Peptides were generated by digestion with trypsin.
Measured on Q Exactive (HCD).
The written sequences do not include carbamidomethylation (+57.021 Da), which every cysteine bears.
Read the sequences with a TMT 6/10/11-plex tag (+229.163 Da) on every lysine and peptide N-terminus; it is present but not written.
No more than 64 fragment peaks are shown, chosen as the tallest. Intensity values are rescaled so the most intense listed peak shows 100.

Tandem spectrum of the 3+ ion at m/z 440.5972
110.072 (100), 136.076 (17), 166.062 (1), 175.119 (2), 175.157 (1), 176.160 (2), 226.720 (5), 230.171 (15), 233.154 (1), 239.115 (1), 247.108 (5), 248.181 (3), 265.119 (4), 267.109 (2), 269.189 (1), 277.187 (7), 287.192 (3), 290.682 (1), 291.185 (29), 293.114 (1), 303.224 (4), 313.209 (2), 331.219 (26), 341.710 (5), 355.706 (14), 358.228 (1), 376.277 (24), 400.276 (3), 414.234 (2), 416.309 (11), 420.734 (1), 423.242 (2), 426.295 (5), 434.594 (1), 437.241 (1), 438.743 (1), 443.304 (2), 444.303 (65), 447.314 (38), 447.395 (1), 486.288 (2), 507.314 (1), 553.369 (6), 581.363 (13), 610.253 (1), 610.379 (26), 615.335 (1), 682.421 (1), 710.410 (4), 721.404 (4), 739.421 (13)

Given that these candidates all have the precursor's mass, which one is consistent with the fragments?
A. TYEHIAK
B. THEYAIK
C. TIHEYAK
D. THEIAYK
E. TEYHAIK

The answer is C, TIHEYAK.

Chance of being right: 90%
Peaks accounted for:
ion	m/z
immonium H	110.072
immonium Y	136.076
intact tag	230.171
int(HE-CO)	239.115
int(EY-CO)	265.119
int(HE)	267.109
b3++	291.185
int(EY)	293.114
a1	303.224
b1	331.219
b4++	355.706
y1	376.277
a2	416.309
b2-H2O	426.295
prec-H2O+++	434.594
b5++	437.241
y5++	438.743
b2	444.303
y2	447.314
a3	553.369
b3	581.363
y3	610.379
a4	682.421
b4	710.410
y4-H2O	721.404
y4	739.421